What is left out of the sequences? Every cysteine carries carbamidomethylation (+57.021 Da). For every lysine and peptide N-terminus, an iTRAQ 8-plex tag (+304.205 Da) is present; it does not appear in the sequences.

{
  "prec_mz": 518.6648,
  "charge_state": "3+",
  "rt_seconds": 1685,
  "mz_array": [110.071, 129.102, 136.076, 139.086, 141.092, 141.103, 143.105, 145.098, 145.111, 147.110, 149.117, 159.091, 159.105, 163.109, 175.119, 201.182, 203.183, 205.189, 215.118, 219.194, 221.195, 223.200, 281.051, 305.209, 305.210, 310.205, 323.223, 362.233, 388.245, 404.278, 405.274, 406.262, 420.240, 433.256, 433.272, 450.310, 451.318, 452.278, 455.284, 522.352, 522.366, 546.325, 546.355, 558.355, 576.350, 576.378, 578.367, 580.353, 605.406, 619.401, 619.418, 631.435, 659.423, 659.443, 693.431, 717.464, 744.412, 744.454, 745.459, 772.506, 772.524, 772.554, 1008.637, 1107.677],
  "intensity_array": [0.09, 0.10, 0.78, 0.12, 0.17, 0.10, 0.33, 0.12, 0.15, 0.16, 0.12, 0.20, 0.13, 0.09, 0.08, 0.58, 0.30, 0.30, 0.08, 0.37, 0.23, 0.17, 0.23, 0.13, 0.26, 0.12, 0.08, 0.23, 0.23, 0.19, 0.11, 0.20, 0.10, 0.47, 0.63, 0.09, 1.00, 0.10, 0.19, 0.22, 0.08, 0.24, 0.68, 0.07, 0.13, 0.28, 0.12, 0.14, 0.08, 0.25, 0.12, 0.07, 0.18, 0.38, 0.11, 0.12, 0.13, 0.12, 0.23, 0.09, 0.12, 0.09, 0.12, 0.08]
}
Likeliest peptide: QLLLYPAK (99%)
Modified residues: only the fixed ones; Elemental formula: C60[13C]14H124N16[15N]2O17; Monoisotopic mass: 1552.9802 Da; Mass error: -4.9 ppm; Intensity explained: 35%; Bond coverage: 7 of 7; Protein's organism: Felis catus; Residues whose order the peaks leave open: none
Peak identities:
451.318 y1
522.352 y2
619.401 y3
310.205 y3^2
1008.637 y6
433.272 b1
546.355 b2
659.443 b3
772.524 b4
405.274 a1
136.076 Y immonium
305.210 tag ion

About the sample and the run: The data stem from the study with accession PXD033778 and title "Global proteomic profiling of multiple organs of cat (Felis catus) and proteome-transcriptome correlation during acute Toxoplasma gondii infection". Species sampled: Felis catus. Tissue lysed in urea/thiourea, trypsin digestion, 8-plex iTRAQ labelling, SCX into 20 fractions, nanoLC on C18, TripleTOF 5600 data-dependent acquisition. The sample: time: 7 days post-infection. Protease used: trypsin. Run on TripleTOF 5600.